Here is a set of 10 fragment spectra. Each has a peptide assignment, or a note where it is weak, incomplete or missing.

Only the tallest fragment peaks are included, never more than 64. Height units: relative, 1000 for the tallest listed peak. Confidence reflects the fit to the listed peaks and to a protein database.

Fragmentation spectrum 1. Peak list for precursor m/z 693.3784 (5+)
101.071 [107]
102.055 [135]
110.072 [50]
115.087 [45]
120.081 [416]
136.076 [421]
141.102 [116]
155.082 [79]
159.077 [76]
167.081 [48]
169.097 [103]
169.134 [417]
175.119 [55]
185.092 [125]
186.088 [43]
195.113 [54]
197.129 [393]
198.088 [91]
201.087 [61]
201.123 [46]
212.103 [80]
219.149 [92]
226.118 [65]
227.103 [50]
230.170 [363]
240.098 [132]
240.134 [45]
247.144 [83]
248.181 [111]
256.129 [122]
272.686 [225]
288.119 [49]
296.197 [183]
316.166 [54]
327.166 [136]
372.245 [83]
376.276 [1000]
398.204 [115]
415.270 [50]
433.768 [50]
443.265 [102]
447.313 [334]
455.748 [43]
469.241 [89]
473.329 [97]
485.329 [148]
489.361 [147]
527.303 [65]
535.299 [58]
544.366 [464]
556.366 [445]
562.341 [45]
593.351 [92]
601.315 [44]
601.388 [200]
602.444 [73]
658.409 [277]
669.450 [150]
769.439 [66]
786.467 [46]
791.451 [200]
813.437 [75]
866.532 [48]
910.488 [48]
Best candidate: unknown

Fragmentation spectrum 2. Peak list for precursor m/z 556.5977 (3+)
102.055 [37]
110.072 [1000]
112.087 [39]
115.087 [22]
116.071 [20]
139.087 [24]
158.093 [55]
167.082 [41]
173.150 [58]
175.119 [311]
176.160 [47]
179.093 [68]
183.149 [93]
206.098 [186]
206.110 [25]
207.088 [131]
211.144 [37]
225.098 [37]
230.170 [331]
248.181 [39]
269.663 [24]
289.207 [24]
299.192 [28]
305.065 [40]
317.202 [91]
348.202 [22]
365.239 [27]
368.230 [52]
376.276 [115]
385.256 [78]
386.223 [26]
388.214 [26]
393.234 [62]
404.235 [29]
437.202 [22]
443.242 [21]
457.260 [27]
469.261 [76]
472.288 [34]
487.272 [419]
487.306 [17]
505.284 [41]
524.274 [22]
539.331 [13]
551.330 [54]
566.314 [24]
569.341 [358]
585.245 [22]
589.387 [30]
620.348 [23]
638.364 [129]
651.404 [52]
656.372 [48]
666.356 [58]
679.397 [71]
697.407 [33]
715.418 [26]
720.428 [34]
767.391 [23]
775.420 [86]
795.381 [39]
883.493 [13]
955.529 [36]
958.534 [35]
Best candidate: (tmt)-SST(ph)PLHS(ph)PSPIR
Certainty: 90%
Also possible: (tmt)-SS(ph)TPLHS(ph)PSPIR (prob. 5%)
These differ only in where the modification sits.
Peak identities under the best match: 110.072 immonium H, 112.087 immonium R-17, 158.093 y1-17, 175.119 y1, 183.149 int. PL-28, 211.144 int. PL, 230.170 cleaved tag, 289.207 a1, 305.065 int. HS(ph), 317.202 b1, 348.202 int. PLH, 368.230 y3-17, 385.256 y3, 386.223 b2-18, 388.214 y7-98^2, 404.235 b2, 437.202 y7^2, 472.288 y4, 487.272 b3-98, 551.330 y5-18, 569.341 y5, 585.245 b3, 638.364 y6-98, 697.407 b5-98, 767.391 a5, 775.420 y7-98, 795.381 b5

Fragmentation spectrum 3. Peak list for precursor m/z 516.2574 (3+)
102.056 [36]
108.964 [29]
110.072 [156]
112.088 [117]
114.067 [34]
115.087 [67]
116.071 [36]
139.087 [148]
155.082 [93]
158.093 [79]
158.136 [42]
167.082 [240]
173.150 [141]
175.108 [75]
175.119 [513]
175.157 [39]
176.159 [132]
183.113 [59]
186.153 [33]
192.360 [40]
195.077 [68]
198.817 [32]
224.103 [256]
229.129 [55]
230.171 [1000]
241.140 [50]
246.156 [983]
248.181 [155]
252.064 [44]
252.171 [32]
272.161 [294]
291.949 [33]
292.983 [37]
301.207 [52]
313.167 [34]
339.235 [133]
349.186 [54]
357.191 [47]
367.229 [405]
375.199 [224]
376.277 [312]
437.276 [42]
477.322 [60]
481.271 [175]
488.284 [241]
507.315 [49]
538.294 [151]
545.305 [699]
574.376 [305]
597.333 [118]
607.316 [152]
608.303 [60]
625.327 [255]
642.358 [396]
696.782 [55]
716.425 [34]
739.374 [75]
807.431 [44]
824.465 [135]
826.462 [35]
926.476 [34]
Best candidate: (tmt)-HNGSLS(ph)PGLEAR
Certainty: 99%
Peak identities: 102.056 immonium E, 110.072 immonium H, 112.088 immonium R-17, 155.082 int. PG, 158.093 y1-17, 175.119 y1, 229.129 y2-17, 230.171 cleaved tag, 241.140 b2^2, 246.156 y2, 313.167 b4^2, 339.235 a1, 357.191 y3-18, 367.229 b1, 375.199 y3, 481.271 b2, 488.284 y4, 538.294 b3, 545.305 y5, 597.333 a4, 607.316 b4-18, 608.303 b4-17, 625.327 b4, 642.358 y6, 807.431 b6-98, 824.465 y8-98

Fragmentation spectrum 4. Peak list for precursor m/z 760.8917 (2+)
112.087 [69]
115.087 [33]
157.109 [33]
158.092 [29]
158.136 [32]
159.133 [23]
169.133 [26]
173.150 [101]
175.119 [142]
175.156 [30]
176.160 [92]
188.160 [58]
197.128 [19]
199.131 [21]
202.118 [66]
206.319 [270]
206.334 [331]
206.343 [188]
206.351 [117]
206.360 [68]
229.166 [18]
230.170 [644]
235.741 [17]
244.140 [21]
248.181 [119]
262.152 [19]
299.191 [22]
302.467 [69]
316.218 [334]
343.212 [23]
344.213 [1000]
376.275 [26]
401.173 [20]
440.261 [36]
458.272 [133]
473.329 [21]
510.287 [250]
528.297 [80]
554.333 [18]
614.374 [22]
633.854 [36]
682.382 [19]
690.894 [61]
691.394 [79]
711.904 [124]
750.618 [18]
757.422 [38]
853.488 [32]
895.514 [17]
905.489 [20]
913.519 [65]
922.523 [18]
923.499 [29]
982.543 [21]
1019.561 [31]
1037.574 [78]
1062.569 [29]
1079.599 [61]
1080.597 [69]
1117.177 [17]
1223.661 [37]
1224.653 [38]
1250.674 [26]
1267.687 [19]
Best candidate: (tmt)-NPS(ph)PTTRPVSR
Certainty: 70%
Also possible: (tmt)-NPSPT(ph)TRPVSR (prob. 15%); (tmt)-NPSPTT(ph)RPVSR (prob. 10%)
These differ only in where the modification sits.
Peak identities under the best match: 112.087 immonium R-17, 157.109 y1-18, 158.092 y1-17, 169.133 int. PV-28, 175.119 y1, 197.128 int. PV, 230.170 cleaved tag, 244.140 y2-18, 262.152 y2, 316.218 a1, 343.212 y3-18, 344.213 b1, 440.261 y4-18, 458.272 y4, 510.287 b3-98, 614.374 y5, 711.904 precursor-98^2, 895.514 y8-18, 913.519 y8, 982.543 y9-98, 1079.599 y10-98, 1080.597 y10-98 isotope

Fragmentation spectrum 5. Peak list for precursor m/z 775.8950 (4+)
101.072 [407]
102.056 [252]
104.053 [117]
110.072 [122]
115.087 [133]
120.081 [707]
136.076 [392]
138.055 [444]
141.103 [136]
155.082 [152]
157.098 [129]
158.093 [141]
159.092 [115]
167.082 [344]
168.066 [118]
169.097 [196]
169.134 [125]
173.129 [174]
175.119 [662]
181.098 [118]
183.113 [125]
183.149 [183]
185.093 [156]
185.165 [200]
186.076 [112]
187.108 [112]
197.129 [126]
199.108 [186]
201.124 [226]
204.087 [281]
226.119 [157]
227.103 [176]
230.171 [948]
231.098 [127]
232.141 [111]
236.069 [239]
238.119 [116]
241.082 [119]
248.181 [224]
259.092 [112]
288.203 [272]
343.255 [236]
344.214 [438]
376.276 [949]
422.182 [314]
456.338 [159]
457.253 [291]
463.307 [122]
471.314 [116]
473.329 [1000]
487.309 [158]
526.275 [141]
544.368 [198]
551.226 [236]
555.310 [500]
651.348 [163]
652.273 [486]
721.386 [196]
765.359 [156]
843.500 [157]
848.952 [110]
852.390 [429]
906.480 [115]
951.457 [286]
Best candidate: unknown

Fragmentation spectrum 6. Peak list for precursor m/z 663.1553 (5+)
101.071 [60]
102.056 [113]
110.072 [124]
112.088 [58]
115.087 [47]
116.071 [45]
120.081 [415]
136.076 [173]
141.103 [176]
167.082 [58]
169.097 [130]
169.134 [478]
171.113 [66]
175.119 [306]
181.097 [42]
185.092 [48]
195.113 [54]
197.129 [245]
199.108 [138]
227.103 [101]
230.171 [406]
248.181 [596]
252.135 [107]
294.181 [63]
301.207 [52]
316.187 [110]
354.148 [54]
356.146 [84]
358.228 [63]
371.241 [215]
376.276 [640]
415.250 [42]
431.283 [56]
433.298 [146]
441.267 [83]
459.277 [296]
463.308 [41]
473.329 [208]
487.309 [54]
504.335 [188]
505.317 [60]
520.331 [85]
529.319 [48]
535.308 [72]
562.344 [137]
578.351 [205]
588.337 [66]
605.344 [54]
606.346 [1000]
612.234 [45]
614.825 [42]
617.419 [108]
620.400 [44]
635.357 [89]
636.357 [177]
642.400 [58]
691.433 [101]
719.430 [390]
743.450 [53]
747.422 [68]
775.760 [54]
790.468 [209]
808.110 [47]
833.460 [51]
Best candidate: none found

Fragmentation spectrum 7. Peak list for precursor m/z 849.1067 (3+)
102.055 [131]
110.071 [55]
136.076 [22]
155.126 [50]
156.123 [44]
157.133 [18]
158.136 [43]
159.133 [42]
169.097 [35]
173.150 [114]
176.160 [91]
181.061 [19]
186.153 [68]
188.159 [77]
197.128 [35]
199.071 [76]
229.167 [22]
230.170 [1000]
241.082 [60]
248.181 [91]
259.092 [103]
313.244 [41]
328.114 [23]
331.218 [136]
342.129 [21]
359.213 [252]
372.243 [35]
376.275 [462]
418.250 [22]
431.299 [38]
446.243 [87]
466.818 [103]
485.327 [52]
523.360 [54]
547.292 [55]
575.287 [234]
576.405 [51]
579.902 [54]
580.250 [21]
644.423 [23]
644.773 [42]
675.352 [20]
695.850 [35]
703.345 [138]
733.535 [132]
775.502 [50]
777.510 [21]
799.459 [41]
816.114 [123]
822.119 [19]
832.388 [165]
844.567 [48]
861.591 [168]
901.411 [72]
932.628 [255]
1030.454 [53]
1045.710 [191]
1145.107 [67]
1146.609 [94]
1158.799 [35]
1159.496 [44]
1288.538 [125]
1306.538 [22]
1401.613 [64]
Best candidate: (tmt)-ESEQES(ph)EEEILAQK(tmt)K(tmt) as its M+1 isotope
Certainty: 99%
Peak identities: 102.055 immonium E, 230.170 cleaved tag, 241.082 int. EE-18, 259.092 int. EE, 331.218 a1, 359.213 b1, 376.275 y1, 418.250 a2, 431.299 y3^2, 446.243 b2, 466.818 y4^2, 523.360 y5^2, 547.292 a3, 575.287 b3, 579.902 y6^2, 644.423 y7^2, 675.352 a4, 703.345 b4, 733.535 y2, 816.114 precursor-98^3, 832.388 b5, 844.567 y3-17, 861.591 y3, 901.411 b6-98, 932.628 y4, 1030.454 b7-98, 1045.710 y5, 1158.799 y6, 1159.496 b8-98, 1288.538 b9-98, 1401.613 b10-98

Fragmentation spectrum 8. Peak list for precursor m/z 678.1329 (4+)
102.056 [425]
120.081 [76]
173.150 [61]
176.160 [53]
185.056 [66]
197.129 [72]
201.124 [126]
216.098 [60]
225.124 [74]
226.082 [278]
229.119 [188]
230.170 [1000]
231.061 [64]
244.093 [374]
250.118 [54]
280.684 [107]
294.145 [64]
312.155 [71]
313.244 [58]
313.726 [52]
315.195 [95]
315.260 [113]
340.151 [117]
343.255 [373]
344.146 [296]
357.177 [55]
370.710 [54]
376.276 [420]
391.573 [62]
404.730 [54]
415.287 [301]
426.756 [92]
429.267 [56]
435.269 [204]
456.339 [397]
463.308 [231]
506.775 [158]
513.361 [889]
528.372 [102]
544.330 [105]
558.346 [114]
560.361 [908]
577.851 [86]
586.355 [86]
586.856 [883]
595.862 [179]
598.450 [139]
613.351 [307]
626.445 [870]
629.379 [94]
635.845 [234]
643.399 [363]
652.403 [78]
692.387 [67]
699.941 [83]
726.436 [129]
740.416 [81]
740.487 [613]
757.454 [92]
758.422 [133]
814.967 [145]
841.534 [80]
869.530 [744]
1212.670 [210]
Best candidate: (tmt)-LLGLNELDDLLGK(tmt)ES(ph)PSK(tmt) as its M+1 isotope
Certainty: 99%
Peak identities: 102.056 immonium E, 201.124 int. LD-28, 216.098 int. NE-28, 226.082 int. NE-18, 229.119 int. LD, 230.170 cleaved tag, 231.061 int. DD, 244.093 int. NE, 280.684 y3^2, 315.195 y4-98^2, 315.260 a1, 343.255 b1, 344.146 int. LDD, 357.177 int. LNE, 376.276 y1, 415.287 int. GK(tmt), 456.339 b2, 463.308 y2, 513.361 b3, 528.372 int. LGK(tmt), 544.330 int. GK(tmt)E, 558.346 y6-98^2, 560.361 y3, 586.856 y7-98^2, 598.450 a4, 626.445 b4, 629.379 y4-98, 635.845 y7^2, 643.399 y8-98^2, 692.387 y8^2, 699.941 y9-98^2, 740.416 y9-17^2, 740.487 b5, 757.454 y10-98^2, 758.422 y5-98, 814.967 y11-98^2, 841.534 a6, 869.530 b6, 1212.670 b9

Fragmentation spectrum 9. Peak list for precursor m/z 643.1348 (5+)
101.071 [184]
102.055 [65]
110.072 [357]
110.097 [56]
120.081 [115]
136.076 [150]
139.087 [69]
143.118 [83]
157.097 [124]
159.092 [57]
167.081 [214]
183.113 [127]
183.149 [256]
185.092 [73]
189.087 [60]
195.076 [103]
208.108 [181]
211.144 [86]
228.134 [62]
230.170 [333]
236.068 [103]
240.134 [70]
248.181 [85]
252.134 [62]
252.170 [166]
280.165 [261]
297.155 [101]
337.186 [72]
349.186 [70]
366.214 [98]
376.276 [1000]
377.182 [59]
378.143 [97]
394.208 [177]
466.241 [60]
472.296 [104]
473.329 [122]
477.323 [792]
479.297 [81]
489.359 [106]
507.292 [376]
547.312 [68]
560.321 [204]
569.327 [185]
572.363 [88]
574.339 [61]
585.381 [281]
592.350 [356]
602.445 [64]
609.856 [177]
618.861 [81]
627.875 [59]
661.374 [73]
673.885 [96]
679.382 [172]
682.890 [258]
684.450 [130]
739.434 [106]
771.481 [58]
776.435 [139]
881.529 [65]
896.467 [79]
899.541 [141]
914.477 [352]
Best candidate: unassigned

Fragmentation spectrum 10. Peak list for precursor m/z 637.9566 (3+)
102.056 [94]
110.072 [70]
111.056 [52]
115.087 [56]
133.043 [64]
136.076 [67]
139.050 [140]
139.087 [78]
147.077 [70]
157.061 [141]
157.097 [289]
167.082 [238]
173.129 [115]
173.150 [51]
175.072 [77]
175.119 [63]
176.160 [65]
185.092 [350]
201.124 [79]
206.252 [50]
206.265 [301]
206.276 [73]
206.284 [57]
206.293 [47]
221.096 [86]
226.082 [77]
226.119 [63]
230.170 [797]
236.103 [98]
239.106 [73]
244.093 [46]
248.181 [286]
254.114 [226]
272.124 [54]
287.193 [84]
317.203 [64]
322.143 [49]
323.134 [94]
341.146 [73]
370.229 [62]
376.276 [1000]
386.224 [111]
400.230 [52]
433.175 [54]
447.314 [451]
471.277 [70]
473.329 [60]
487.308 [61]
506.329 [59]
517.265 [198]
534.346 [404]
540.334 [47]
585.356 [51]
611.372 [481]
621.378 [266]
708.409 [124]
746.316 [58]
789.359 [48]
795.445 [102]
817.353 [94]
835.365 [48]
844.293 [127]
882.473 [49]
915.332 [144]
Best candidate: (tmt)-SS(ph)MC(cam)SAPSSSSSAK(tmt)
Certainty: 95%
Peak identities: 133.043 immonium C(cam), 230.170 cleaved tag, 254.114 int. PSS-18, 272.124 int. PSS, 317.203 b1, 376.276 y1, 386.224 b2-98, 447.314 y2, 517.265 b3-98, 534.346 y3, 621.378 y4, 708.409 y5, 795.445 y6, 835.365 b6-98, 844.293 b5-18, 882.473 y7, 915.332 b6-18

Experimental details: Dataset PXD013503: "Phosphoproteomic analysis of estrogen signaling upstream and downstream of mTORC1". The sample was obtained from Homo sapiens. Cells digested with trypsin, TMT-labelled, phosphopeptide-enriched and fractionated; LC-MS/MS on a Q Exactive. MS used: Q Exactive.